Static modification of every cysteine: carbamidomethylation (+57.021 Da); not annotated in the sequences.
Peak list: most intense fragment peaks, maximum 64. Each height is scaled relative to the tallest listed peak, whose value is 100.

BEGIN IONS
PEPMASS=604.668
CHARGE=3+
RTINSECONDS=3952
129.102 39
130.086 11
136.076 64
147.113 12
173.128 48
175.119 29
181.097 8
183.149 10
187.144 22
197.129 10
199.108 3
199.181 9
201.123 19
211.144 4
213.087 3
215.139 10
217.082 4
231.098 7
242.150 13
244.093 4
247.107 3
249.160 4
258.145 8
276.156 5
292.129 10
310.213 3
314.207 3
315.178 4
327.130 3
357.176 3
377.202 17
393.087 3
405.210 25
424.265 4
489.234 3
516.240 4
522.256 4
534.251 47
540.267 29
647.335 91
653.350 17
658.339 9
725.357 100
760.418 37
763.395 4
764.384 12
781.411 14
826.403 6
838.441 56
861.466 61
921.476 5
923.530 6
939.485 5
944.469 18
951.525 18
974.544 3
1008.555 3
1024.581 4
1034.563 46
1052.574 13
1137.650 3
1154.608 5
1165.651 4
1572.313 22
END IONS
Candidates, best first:
  GPIREGDILTLLETER - very strong, 99%
Mods: none
Elemental formula: C78H134N22O27
Share of listed intensity explained: 57%
Bonds covered: 9 of 15
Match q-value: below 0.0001
Neutral mass: 1810.982 Da
Order not shown by the fragments: G1-R4, E5-D7, T14-E15
Explained peaks: 725.357 = b7, 647.335 = y5, 861.466 = y7, 838.441 = b8, 534.251 = y4, 1034.563 = b10-H2O, 760.418 = y6, 175.119 = y1, 405.210 = y3, 187.144 = LT-CO internal, 951.525 = b9, 1052.574 = b10, 183.149 = PI-CO internal, 215.139 = LT internal, 197.129 = LT-H2O internal, 231.098 = ET internal, 923.530 = a9, 211.144 = PI internal, 516.240 = y4-H2O, 424.265 = b4, 1024.581 = a10, 1165.651 = b11, 213.087 = ET-H2O internal, 974.544 = y8

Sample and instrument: In terms of species, the sample is from Schistosoma mansoni. Sample conditions: material: esophageal fragment; time: adult, 45 days after mouse infection. Cleaved with trypsin.